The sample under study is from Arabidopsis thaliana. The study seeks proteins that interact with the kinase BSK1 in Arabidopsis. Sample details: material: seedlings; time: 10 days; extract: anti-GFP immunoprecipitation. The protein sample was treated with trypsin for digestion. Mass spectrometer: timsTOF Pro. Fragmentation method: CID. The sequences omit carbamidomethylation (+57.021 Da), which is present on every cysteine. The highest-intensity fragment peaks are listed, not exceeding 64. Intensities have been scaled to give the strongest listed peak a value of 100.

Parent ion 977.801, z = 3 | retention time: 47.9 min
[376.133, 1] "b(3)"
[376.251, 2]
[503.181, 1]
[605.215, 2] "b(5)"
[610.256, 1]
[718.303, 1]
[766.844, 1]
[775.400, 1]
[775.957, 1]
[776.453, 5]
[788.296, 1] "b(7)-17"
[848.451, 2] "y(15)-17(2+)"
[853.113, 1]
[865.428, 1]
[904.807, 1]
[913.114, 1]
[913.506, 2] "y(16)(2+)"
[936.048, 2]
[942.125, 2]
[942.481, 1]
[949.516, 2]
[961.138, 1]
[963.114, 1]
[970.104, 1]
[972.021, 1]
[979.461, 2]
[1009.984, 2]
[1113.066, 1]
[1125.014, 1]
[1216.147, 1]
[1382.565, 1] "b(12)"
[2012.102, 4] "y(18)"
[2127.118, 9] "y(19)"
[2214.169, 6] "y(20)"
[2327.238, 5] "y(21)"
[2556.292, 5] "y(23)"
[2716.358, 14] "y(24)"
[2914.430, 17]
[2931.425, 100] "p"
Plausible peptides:
#1 SQCNDLSDADLYPLSLDNTQGPRPVR, probability 60%